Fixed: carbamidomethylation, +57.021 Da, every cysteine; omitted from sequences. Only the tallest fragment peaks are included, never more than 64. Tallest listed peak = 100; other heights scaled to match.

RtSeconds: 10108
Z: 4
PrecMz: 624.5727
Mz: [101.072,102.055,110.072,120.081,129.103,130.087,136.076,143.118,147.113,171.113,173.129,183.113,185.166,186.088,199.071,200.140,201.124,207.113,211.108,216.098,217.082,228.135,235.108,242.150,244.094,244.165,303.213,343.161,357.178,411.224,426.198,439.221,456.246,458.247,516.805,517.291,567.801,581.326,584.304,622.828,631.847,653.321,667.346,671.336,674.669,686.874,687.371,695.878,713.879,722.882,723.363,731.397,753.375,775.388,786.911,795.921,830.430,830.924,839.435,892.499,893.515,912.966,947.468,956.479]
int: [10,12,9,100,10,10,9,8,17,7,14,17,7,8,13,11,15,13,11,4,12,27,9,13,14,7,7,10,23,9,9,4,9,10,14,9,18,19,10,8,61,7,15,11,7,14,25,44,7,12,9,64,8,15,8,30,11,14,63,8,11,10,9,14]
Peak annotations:
y1: 147.11
y2: 303.21
y8^2+: 516.81
y9^2+: 581.33
y10^2+: 631.85
y11^2+: 695.88
y12^2+: 731.40
y13^2+: 795.92
y14^2+: 839.44
y15^2+: 912.97
y16^2+: 956.48
b2: 228.14
b3: 357.18
b4: 456.25
b5: 584.30
b6: 671.34
y1-H2O: 129.10
y1-NH3: 130.09
y11-H2O^2+: 686.87
y11-NH3^2+: 687.37
y12-NH3^2+: 722.88
y13-H2O^2+: 786.91
y14-H2O^2+: 830.43
y14-NH3^2+: 830.92
b2-NH3: 211.11
b4-NH3: 439.22
b6-H2O: 653.32
a2: 200.14
internal SE-H2O: 199.07
internal SF-CO: 207.11
internal QS: 216.10
internal SE: 217.08
internal SF: 235.11
internal NE: 244.09
internal NEV: 343.16
imm. Q: 101.07
imm. E: 102.06
imm. F: 120.08
Best hit: LNEVQSFSEAQTEMVRTLERK
Conf.: secure
Molecular formula: C105H175N31O37S | Theoretical neutral mass: 2494.2486 Da

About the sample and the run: The sample is from Homo sapiens. Sample conditions: method: Q Exactive, LC-MS/MS. Protease: trypsin. The experiment used HCD for fragmentation.